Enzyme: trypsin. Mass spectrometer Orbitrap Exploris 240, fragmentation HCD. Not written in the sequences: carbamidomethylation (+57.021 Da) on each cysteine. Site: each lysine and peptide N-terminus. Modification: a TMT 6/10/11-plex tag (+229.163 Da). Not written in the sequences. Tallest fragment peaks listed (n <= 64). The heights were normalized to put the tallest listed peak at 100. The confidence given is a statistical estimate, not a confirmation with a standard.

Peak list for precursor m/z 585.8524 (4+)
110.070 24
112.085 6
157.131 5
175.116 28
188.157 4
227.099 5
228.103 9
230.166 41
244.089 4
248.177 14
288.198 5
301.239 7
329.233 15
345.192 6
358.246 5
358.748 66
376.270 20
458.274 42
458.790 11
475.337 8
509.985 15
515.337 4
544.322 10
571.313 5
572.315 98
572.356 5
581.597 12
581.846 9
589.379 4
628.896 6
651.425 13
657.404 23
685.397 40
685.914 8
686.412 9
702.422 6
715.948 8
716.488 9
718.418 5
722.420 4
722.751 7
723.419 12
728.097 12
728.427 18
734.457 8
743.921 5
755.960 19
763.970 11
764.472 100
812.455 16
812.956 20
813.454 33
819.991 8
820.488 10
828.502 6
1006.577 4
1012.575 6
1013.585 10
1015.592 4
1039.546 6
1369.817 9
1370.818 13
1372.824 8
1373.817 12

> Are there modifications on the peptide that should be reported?
No, there is none to report.

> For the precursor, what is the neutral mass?
2339.380 Da, calculated as (m/z − 1.00728) × 4.

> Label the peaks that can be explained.
y1 +R: 175.116
y4 +IAK: 716.488
y4²⁺: 358.748
y7²⁺ +IKD: 651.425
y8²⁺ +E: 715.948
y9²⁺ +P: 764.472
y9³⁺: 509.985
y10²⁺ +Q: 828.502
y13²⁺ +ENL: 1006.577
b1 +V: 329.233
b2 +E: 458.274
b3 +N: 572.315
b4 +L: 685.397
b5 +Q: 813.454
b7 +PE: 1039.546
b10²⁺ +IKD: 812.956
y2-NH3: 515.337
y9-NH3²⁺: 755.960
y10-NH3²⁺: 819.991
a1: 301.239
a3: 544.322
a4: 657.404
precursor-NH3⁴⁺: 581.597
internal-PE: 227.099
internal-EN: 244.089
internal-PEIKD: 812.455
imm. R-NH3: 112.085
whole tag: 230.166
precursor-NH3⁴⁺ iso1: 581.846
y10-NH3²⁺ iso1: 820.488

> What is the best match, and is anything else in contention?
VENLQPEIKDIAKR (99%)

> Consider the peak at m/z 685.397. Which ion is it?
At m/z 685.397 the ion is b4, which denotes the first 4 residues (VENL), charge 1+.

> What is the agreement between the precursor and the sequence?
The calculated m/z comes out at 585.8609, for an error of -14.5 ppm.